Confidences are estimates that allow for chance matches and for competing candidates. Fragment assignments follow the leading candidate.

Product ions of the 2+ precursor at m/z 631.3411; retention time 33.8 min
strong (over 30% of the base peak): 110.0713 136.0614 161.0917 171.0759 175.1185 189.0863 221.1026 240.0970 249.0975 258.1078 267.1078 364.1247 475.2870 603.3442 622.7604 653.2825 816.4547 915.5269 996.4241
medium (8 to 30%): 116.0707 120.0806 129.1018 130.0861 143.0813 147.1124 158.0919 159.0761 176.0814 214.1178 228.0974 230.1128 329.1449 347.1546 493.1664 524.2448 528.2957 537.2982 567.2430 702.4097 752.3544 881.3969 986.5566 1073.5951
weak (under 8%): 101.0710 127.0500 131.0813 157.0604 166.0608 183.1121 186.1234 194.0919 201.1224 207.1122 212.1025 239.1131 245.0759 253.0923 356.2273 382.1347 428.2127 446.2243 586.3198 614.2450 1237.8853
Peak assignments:
y1 +K	147.1124
y4 +TQV	475.2870
y5 +Q	603.3442
y6 +V	702.4097
y7 +N	816.4547
y8 +V	915.5269
y9 +A	986.5566
y10 +S	1073.5951
y10^2	537.2982
b2 +TS	189.0863
b4 +SA	347.1546
b5 +V	446.2243
y1-18	129.1018
y1-17	130.0861
y3-18	356.2273
y5-17	586.3198
y10-18^2	528.2957
b2-18	171.0759
b3-18	258.1078
b4-18	329.1449
b5-18	428.2127
a2	161.0917
Q immonium	101.0710
Peptide call: TSSAVNVQTQVK (99%)
Formula: C52H92N16O20 | Theoretical neutral mass: 1260.6674 Da | Mass error: +0.2 ppm | Bonds covered: 8 of 11 | Protein: Fibronectin type III domain containing protein (Bm4801, A0A4E9F3V9) | Observed mass: 1260.668 Da | Cleavage: one end was not made by the enzyme | Residues whose order the peaks leave open: T1-S2, T9-V11

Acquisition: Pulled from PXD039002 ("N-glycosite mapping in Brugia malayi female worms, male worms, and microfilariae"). The sample was prepared from Brugia malayi. The study maps N-linked glycosylation sites across the proteome of the filarial parasite Brugia malayi at three host stages: adult female worms, adult male worms and microfilariae. Tryptic peptides were deglycosylated with PNGase F in 18O water, either without enrichment (total) or after Fbs1-GYR enrichment of N-glycopeptides. Each stage sample was a pooled lysate analysed in technical triplicate. Sample conditions: material: whole worms; time: adult female; treatment: PNGase F deglycosylation in 18O water; extract: total tryptic peptides (no enrichment). Proteolysis: trypsin. The measurements used Q Exactive as the mass spectrometer and HCD for fragmentation.